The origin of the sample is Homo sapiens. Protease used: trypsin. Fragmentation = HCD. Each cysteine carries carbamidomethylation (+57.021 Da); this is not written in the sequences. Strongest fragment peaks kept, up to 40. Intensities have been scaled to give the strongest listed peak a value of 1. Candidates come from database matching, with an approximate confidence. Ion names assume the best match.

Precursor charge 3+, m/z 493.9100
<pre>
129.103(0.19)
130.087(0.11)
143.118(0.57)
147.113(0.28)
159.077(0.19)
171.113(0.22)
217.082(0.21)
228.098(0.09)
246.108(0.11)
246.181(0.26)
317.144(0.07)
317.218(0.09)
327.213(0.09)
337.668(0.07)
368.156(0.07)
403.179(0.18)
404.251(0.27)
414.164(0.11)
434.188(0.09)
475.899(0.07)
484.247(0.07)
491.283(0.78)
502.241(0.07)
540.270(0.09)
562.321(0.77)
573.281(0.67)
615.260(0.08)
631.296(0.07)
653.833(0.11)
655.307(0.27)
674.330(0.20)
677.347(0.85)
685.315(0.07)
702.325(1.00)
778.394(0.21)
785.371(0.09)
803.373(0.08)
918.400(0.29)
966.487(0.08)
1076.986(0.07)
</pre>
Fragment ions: 147.113 [y(1)+]; 246.181 [y(2)+]; 317.218 [y(3)+]; 404.251 [y(4)+]; 491.283 [y(5)+]; 562.321 [y(6)+]; 677.347 [y(7)+]; 778.394 [y(8)+]; 327.213 [b(2)+]; 573.281 [b(4)+]; 702.325 [b(5)+]; 803.373 [b(6)+]; 918.400 [b(7)+]; 129.103 [y(1)-H2O+]; 130.087 [y(1)-NH3+]; 674.330 [a(5)+]; 143.118 [internal AV-CO]; 159.077 [internal AS]; 171.113 [internal AV]; 217.082 [internal TD]; 228.098 [internal ASS-H2O]; 246.108 [internal ASS]; 317.144 [internal ASSA]
Match: (ac)-RKMDETDASSAVK
Match probability: 0.95
Mods: acetylation on the N-terminus
Formula: C59H102N18O24S
Theoretical neutral mass: 1478.7035 Da
Error: +3.1 ppm
Explained intensity: 82%
Taxon: Homo sapiens
Order not fixed by the main ion series: R1-K2, M3-D4